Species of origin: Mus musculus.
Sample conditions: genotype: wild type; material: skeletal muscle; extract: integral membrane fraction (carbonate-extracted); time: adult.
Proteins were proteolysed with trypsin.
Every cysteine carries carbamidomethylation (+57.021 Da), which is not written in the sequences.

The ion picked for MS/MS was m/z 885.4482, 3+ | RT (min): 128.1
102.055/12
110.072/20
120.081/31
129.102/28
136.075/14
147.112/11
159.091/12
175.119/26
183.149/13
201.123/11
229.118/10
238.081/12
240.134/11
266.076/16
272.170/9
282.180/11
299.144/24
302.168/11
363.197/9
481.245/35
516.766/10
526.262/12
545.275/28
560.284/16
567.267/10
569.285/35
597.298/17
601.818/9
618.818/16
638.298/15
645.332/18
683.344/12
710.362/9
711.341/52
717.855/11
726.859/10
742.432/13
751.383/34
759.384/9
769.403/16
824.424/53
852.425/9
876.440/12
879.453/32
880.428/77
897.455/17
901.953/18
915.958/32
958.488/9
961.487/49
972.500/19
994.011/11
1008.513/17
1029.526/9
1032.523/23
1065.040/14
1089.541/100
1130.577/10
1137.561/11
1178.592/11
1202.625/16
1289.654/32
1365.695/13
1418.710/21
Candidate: [+27.9949]-NRPGNALEKEVESIGAHLNAYSTR
Assignment confidence: 0.90
Also possible: none close
Mods: formylation on the N-terminus; Elemental formula: C112H180N36O39; Calculated monoisotopic mass: 2653.3208 Da; Precursor error: +0.7 ppm; Cleavages seen: 19 of 23; Organism: Mus musculus; Neutral mass: 2653.323 Da; Order not shown by the fragments: N1-R2, P3-N5, S22-T23
Assignments:
- E immonium, 102.055
- H immonium, 110.072
- Y immonium, 136.075
- y1+, 175.119
- internal SI, 201.123
- internal EV, 229.118
- b2+, 299.144
- y3+, 363.197
- y8++, 481.245
- y9++, 516.766
- y4+, 526.262
- y10++, 545.275
- b10-H2O++, 560.284
- b5+, 567.267
- b10++, 569.285
- y5+, 597.298
- y11++, 601.818
- b11++, 618.818
- b6+, 638.298
- y12++, 645.332
- b12++, 683.344
- y6+, 711.341
- b13-H2O++, 717.855
- b13++, 726.859
- b7+, 751.383
- y14++, 759.384
- y7+, 824.424
- prec-H2O+++, 879.453
- b8+, 880.428
- b17++, 915.958
- y8+, 961.487
- b18++, 972.500
- b9+, 1008.513
- b19++, 1029.526
- y9+, 1032.523
- b20++, 1065.040
- y10+, 1089.541
- b10+, 1137.561
- y22++, 1178.592
- y11+, 1202.625
- y12+, 1289.654
- y13+, 1418.710